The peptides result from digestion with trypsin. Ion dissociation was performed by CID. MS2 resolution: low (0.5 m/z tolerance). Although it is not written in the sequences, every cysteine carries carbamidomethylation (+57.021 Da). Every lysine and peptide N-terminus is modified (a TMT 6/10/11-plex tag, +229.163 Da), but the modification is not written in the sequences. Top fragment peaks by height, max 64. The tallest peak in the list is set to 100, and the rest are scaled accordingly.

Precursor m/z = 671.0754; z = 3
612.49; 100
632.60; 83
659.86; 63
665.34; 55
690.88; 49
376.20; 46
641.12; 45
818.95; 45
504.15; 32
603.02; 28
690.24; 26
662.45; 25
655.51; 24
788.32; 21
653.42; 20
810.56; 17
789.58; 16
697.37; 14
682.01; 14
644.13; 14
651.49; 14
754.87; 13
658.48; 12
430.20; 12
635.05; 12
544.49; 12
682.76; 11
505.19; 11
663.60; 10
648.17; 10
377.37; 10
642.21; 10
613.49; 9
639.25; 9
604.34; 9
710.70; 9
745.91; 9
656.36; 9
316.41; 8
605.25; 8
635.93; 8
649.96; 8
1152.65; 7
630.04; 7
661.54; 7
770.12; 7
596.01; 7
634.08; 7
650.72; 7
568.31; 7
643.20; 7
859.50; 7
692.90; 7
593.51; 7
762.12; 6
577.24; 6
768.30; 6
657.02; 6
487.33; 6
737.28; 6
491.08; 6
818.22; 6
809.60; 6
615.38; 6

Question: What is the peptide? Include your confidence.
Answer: LGIAILNGGNAGVQQK
Estimated probability: 0.99

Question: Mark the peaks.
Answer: y1 (376.20); y1 isotope (377.37); y6 2+ (430.20); y2 (504.15); y2 isotope (505.19); y9 2+ (544.49); b11 2+ (612.49); y3-NH3 (615.38); y3 (632.60); b12 2+ (641.12); parent-H2O 3+ (665.34); b13 2+ (690.88); b5 (697.37); b14 2+ (754.87); y5 (788.32); b15-H2O 2+ (809.60); b6 (810.56); b15 2+ (818.95); y6 (859.50); b10 (1152.65)

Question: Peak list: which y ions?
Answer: y1, y2, y3, y5, y6 and y9.

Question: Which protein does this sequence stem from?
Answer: Ryanodine receptor 3 (RYR3, Q15413, Homo sapiens), residues 3651 to 3666 (other genes whose proteins hold it: 1).